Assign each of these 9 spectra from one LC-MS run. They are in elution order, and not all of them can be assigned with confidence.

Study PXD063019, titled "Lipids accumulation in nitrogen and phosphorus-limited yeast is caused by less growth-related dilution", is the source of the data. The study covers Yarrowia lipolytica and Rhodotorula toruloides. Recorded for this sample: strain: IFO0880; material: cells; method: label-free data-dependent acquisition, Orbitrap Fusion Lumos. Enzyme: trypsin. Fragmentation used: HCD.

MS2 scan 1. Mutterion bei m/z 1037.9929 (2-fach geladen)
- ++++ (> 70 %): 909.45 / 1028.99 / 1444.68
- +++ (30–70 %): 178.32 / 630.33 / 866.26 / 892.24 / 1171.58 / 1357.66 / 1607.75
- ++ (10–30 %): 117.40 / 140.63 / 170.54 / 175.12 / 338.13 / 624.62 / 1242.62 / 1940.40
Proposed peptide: QEPLYSDAGNEQIAQQQR
How sure: 90%
Error: -0.2 ppm
Share of listed intensity explained: 67%
Observed mass: 2073.971 Da
Order taken from the database: Q1-E2, P3-L4, G9-I13, A14-Q17
Peak annotations: y1+ at 175.12; y5+ at 630.33; y10+ at 1171.58; y11+ at 1242.62; y12+ at 1357.66; y13+ at 1444.68; y14+ at 1607.75; y16++ at 909.45; b3-NH3+ at 338.13; p-H2O++ at 1028.99

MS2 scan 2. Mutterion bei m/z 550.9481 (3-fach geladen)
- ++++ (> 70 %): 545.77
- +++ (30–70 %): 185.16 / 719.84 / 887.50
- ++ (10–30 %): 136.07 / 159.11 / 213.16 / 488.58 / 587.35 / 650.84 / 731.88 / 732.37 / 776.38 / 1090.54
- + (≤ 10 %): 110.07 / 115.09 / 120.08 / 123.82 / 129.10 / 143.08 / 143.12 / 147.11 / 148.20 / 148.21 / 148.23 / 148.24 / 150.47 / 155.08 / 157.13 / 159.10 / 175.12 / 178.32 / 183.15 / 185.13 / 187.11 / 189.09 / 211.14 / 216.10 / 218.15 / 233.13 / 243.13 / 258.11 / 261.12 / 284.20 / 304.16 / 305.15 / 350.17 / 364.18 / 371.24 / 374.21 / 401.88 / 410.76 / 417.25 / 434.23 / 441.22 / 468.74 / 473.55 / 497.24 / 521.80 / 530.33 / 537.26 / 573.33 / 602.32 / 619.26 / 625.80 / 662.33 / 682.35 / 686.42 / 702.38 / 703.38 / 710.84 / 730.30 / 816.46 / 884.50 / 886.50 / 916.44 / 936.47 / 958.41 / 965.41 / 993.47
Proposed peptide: SVYPLPGPQNGVHER with an M+1 precursor
How sure: 90%
Share of listed intensity explained: 41%
Source protein: BY PROTMAP: gi|472585391|gb|EMS22945.1| cyclin-dependent protein kinase [Rhodosporidium toruloides NP11] gi|647399498|emb|CDR44325.1| RHTO0S09e02630g1_1 [Rhodosporidium toruloides] (FGENESH: predicted gene_11.236, A0A0K3CJM9)
Protein positions: 464-478
Observed mass: 1649.822 Da (M+1 peak)
Order taken from the database: S1-V2, P8-V12
Peak annotations: y1+ at 175.12; y2+ at 304.16; y3+ at 441.22; y8+ at 936.47; y8++ at 468.74; y9++ at 497.24; y10+ at 1090.54; y10++ at 545.77; y11++ at 602.32; y12++ at 650.84; y12+++ at 434.23; y13++ at 732.37; y13+++ at 488.58; b2+ at 187.11; b3+ at 350.17; y10-NH3++ at 537.26; a2+ at 159.11; internal YPL at 374.21; imm H at 110.07; imm Y at 136.07

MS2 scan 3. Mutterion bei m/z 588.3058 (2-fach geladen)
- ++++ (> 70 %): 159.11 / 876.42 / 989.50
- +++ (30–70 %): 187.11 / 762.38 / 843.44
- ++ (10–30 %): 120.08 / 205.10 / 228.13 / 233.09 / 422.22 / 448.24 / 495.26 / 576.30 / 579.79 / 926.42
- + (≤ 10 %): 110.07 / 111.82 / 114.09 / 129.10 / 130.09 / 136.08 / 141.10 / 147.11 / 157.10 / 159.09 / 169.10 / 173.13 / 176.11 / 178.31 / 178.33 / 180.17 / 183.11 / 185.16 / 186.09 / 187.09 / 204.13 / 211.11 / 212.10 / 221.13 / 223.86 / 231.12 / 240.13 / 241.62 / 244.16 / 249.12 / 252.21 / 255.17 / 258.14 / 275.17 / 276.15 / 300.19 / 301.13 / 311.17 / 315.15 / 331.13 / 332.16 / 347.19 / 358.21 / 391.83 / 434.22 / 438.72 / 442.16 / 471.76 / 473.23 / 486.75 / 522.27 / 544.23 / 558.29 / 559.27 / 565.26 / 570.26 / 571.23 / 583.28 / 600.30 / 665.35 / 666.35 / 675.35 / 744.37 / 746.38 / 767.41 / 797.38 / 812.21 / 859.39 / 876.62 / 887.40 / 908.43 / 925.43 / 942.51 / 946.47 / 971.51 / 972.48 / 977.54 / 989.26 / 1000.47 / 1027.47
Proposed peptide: SVINWQTAEK
How sure: 99%
Error: -1.0 ppm
Share of listed intensity explained: 62%
Observed mass: 1174.597 Da
Order taken from the database: S1-V2
Peak annotations: y1+ at 147.11; y2+ at 276.15; y3+ at 347.19; y4+ at 448.24; y5+ at 576.30; y6+ at 762.38; y7+ at 876.42; y7++ at 438.72; y8+ at 989.50; y8++ at 495.26; b2+ at 187.11; b3+ at 300.19; y1-H2O+ at 129.10; y1-NH3+ at 130.09; y2-H2O+ at 258.14; y5-H2O+ at 558.29; y5-NH3+ at 559.27; y6-H2O+ at 744.37; y7-NH3+ at 859.39; y8-NH3+ at 972.48; y8-NH3++ at 486.75; b2-H2O+ at 169.10; a2+ at 159.11; p-NH3++ at 579.79; internal IN at 228.13; internal NW at 301.13; internal WQ at 315.15; imm W at 159.09

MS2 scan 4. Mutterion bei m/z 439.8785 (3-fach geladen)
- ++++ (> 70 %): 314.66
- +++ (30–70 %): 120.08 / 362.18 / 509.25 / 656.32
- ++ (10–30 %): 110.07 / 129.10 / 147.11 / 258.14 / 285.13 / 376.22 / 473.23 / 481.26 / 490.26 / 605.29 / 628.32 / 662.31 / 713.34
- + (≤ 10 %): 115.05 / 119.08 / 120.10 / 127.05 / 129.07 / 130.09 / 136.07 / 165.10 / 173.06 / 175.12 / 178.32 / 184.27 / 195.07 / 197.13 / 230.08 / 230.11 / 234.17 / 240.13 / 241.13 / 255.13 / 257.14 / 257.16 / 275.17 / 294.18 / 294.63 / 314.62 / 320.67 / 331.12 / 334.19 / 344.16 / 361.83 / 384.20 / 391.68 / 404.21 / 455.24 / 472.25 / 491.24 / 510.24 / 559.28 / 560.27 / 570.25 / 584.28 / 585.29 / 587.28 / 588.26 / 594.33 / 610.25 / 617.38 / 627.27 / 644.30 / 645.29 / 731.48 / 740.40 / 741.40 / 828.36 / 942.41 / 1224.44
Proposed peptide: (pyro)-EIHFFGDNTQK
How sure: 75%
Close rivals: none of these, 25%
Observed mass: 1316.614 Da
Peak annotations: y1+ at 147.11; y2+ at 275.17; y3+ at 376.22; y4+ at 490.26; y5+ at 605.29; y6+ at 662.31; b3+ at 362.18; b4+ at 509.25; b4++ at 255.13; b5+ at 656.32; b6+ at 713.34; b7+ at 828.36; b8+ at 942.41; y1-H2O+ at 129.10; y1-NH3+ at 130.09; y2-NH3+ at 258.14; y4-H2O+ at 472.25; y4-NH3+ at 473.23; y5-H2O+ at 587.28; y5-NH3+ at 588.26; y5-NH3++ at 294.63; y6-H2O+ at 644.30; y6-NH3+ at 645.29; b4-H2O+ at 491.24; a2+ at 197.13; a3+ at 334.19; a4+ at 481.26; a5+ at 628.32; internal GD at 173.06; internal DN at 230.08; internal TQ at 230.11; internal HF-CO at 257.14; internal HF at 285.13; internal DNT at 331.12; imm H at 110.07; imm F at 120.08

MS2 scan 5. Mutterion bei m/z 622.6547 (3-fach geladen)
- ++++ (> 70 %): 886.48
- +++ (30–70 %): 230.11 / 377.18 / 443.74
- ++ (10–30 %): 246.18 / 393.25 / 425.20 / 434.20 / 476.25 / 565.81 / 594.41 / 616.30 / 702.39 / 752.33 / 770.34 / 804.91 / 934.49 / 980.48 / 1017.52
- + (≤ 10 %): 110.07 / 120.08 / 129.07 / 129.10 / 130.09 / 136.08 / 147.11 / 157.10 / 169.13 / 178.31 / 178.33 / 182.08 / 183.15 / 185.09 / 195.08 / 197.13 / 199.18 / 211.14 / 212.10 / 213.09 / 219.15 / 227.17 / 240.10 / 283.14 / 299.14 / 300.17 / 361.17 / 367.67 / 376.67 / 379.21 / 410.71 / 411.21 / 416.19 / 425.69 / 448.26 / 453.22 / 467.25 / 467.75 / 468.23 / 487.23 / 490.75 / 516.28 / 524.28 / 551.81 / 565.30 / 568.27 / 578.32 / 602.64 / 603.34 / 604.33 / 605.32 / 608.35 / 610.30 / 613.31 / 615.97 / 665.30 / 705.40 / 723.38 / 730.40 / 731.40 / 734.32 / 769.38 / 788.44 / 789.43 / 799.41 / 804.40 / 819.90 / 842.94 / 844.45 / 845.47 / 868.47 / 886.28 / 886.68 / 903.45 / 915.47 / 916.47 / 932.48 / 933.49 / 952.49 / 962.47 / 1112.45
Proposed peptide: EQGRPDSPLPSPRPGLY
How sure: 90%
Error: -0.5 ppm
Share of listed intensity explained: 48%
Observed mass: 1864.942 Da
Order taken from the database: E1-S7, P12-L16
Peak annotations: y1+ at 182.08; y6+ at 702.39; y7+ at 789.43; y8+ at 886.48; y8++ at 443.74; b7+ at 770.34; b8++ at 434.20; b9+ at 980.48; b9++ at 490.75; b16++ at 842.94; y8-H2O+ at 868.47; b2-H2O+ at 240.10; b4-H2O+ at 453.22; b6-H2O+ at 665.30; b7-H2O+ at 752.33; b7-H2O++ at 376.67; b8-H2O++ at 425.20; b8-NH3++ at 425.69; b9-H2O+ at 962.47; a2+ at 230.11; a9+ at 952.49; internal SP-CO at 157.10; internal PL-CO at 183.15; internal SP at 185.09; internal PL at 211.14; internal PD at 213.09; imm Y at 136.08

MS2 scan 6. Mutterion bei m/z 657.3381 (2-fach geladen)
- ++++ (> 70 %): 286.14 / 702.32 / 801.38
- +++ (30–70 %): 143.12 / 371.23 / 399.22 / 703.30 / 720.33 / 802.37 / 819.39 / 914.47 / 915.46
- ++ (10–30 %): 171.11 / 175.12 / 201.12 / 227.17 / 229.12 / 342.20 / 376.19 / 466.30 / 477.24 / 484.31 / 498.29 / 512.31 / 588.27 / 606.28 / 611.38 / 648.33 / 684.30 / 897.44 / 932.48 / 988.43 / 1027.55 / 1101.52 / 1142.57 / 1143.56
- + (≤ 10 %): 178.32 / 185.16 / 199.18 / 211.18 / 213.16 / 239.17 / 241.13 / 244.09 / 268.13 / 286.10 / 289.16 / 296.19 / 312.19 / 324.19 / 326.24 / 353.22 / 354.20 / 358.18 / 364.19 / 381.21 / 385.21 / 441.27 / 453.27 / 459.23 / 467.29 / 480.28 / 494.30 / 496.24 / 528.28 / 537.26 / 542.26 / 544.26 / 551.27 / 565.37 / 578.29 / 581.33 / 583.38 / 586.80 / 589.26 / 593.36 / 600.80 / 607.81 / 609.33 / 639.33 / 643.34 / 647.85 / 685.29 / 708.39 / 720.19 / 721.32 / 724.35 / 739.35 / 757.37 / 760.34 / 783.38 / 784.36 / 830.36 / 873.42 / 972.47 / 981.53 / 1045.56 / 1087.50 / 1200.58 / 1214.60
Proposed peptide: GIDILVN(-nh3)ETSNR
How sure: 75%
Close rivals: none of these, 25%
Observed mass: 1312.662 Da
Peak annotations: y1+ at 175.12; y2+ at 289.16; y3+ at 376.19; y4+ at 477.24; y5+ at 606.28; y6+ at 703.30; y7+ at 802.37; y8+ at 915.46; y10+ at 1143.56; b2+ at 171.11; b3+ at 286.14; b4+ at 399.22; b5+ at 512.31; b6+ at 611.38; b7+ at 708.39; y3-H2O+ at 358.18; y4-H2O+ at 459.23; y5-H2O+ at 588.27; y6-H2O+ at 685.29; y7-H2O+ at 784.36; y8-H2O+ at 897.44; b3-H2O+ at 268.13; b4-H2O+ at 381.21; b5-H2O+ at 494.30; b6-H2O+ at 593.36; a2+ at 143.12; a4+ at 371.23; a5+ at 484.31; a6+ at 583.38; p-H2O++ at 648.33; internal LV-CO at 185.16; internal IL-CO at 199.18; internal ID-CO at 201.12; internal LV at 213.16; internal IL at 227.17; internal ID at 229.12; internal ILV at 326.24; internal IDI at 342.20; internal DILV at 441.27

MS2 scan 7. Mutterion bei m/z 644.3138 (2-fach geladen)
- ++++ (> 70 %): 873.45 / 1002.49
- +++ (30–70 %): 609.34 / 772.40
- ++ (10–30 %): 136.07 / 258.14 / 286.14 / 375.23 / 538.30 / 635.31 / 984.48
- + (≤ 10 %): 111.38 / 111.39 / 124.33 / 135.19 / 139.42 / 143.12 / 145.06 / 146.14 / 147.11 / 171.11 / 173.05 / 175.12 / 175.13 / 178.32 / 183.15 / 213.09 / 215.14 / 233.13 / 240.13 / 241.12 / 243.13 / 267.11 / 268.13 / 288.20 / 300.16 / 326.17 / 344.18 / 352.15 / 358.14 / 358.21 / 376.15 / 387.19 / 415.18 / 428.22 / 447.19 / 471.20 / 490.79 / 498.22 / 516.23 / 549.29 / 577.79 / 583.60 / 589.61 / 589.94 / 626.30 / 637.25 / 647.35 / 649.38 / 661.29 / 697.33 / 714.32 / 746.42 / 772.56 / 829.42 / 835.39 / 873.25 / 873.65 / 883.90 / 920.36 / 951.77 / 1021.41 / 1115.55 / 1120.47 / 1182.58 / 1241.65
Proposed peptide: N(deam)GLETYAYSLR
How sure: 99%
Error: -1.0 ppm
Share of listed intensity explained: 83%
Observed mass: 1286.613 Da
Order taken from the database: N1-G2
Peak annotations: y1+ at 175.12; y2+ at 288.20; y3+ at 375.23; y4+ at 538.30; y5+ at 609.34; y6+ at 772.40; y7+ at 873.45; y8+ at 1002.49; b2+ at 173.05; b3+ at 286.14; b4+ at 415.18; b5+ at 516.23; y3-NH3+ at 358.21; y7-H2O++ at 428.22; y8-H2O+ at 984.48; y9-H2O++ at 549.29; y10-H2O++ at 577.79; b3-H2O+ at 268.13; b5-H2O+ at 498.22; b6-H2O+ at 661.29; a2+ at 145.06; a3+ at 258.14; a4+ at 387.19; p-H2O++ at 635.31; internal GL-CO at 143.12; internal GL at 171.11; internal LE-CO at 215.14; internal LE at 243.13; internal GLE at 300.16; internal LET-H2O at 326.17; internal LET at 344.18; imm Y at 136.07

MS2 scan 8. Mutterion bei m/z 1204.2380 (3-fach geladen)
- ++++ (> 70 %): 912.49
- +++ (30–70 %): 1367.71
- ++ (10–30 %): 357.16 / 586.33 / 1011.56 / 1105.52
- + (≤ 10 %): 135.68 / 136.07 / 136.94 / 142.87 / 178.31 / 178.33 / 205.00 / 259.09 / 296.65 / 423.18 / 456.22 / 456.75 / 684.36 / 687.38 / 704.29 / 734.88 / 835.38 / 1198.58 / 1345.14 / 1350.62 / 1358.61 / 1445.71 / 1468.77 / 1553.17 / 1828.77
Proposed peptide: EEYQTALSN(deam)HLAETGGPSGAQTPMQVPQTPSLNR
How sure: 85%
Close rivals: none of these, 15%
Error: -2.3 ppm
Share of listed intensity explained: 77%
Observed mass: 3609.692 Da
Order taken from the database: Y3-L7, N9-A12, E13-Q21, P23-Q25, P27-Q28, P30-R34
Peak annotations: y5+ at 586.33; y6+ at 687.38; y8+ at 912.49; y8++ at 456.75; y9+ at 1011.56; y12+ at 1367.71; y12++ at 684.36; y13+ at 1468.77; y13++ at 734.88; y26++ at 1345.14; b2+ at 259.09; b7+ at 835.38; b12+ at 1358.61; b6-H2O+ at 704.29; p-NH3+++ at 1198.58; internal PMQ at 357.16; imm Y at 136.07

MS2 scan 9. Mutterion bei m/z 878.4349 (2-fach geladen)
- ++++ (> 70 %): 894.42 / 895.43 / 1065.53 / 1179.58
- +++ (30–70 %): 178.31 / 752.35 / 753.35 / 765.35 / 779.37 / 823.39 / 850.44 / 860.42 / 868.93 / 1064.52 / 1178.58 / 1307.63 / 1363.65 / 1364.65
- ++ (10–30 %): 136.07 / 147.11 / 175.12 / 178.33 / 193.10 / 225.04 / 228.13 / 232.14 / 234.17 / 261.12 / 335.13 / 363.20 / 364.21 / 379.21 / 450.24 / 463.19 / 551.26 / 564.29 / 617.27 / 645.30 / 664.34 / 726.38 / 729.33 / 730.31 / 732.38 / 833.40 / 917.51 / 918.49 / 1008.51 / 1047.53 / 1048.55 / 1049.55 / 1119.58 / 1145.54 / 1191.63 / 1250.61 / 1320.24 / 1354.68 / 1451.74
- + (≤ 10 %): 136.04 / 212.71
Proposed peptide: IGGYGGANGLAAGMNAFGR with an M+2 precursor
How sure: 90%
Share of listed intensity explained: 56%
Source protein: BY PROTMAP: gi|342320655|gb|EGU12594.1| putative ER organization and biogenesis-related protein [Rhodotorula glutinis ATCC 204091] (FGENESH: predicted gene_1.169, A0A0K3C648)
Protein positions: 105-123
Observed mass: 1754.855 Da (M+2 peak)
Order taken from the database: I1-G3, G5-A7, G9-L10, G13-M14
Peak annotations: y1+ at 175.12; y2+ at 232.14; y3+ at 379.21; y4+ at 450.24; y5+ at 564.29; y7+ at 752.35; y8+ at 823.39; y9+ at 894.42; y11+ at 1064.52; y12+ at 1178.58; y15+ at 1363.65; b3+ at 228.13; b10+ at 860.42; y14-NH3++ at 645.30; b9-H2O+ at 729.33; b9-NH3+ at 730.31; p-NH3++ at 868.93; internal GGYG at 335.13; imm Y at 136.07; y7+ 13C at 753.35; y9+ 13C at 895.43; y11+ 13C at 1065.53; y12+ 13C at 1179.58; y15+ 13C at 1364.65